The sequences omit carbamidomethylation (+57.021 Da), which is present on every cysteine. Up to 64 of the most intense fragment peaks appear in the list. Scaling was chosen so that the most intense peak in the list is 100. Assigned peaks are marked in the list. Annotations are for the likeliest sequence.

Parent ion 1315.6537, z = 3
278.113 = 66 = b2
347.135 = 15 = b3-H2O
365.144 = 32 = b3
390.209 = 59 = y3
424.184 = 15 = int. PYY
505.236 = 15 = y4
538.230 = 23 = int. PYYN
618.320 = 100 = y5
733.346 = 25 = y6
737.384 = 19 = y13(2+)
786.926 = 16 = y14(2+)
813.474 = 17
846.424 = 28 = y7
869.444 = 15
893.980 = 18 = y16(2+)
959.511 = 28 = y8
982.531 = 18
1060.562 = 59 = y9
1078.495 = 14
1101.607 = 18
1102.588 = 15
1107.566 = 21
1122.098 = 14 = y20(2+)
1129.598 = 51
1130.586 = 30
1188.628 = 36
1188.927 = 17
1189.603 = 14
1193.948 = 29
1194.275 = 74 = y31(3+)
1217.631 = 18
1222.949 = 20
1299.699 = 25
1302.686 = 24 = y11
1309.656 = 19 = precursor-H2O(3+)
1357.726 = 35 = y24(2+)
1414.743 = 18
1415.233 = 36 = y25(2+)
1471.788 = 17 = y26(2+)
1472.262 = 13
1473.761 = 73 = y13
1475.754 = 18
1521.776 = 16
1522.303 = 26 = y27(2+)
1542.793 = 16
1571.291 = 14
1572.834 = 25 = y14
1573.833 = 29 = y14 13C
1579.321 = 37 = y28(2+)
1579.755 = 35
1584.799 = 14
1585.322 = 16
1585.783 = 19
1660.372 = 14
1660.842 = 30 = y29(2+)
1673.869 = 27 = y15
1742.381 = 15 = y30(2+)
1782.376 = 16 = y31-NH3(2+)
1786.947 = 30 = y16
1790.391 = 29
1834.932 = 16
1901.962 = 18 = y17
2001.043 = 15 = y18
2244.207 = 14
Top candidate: NYSPYYNTIDDLKDQ[Deamidated]IVDLTVGNNKTLLDIDNTR
Confidence: fairly confident, 85%
Other possibilities: NYSPYYN[Deamidated]TIDDLKDQIVDLTVGNNKTLLDIDNTR (doubtful, 5%)
The doubt is over which residue is modified.
Modified residues: deamidation on Q15 | Precursor error: +1.7 ppm | Bond coverage: 24 of 33 | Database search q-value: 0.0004 | Protein match: Keratin, type I cytoskeletal 9 (KRT9, P35527) | Neutral mass: 3943.939 Da | Residues the ladder does not order: N1-Y2, D11-D14, Q15-I16, G22-N23, N24-K25, N32-R34

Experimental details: The specimen is from Arabidopsis thaliana. The sample: strain: Col-0; material: seedlings; time: 2 weeks old. Digestion enzyme: trypsin. Peptides were fragmented with HCD and the spectra were recorded on Q Exactive.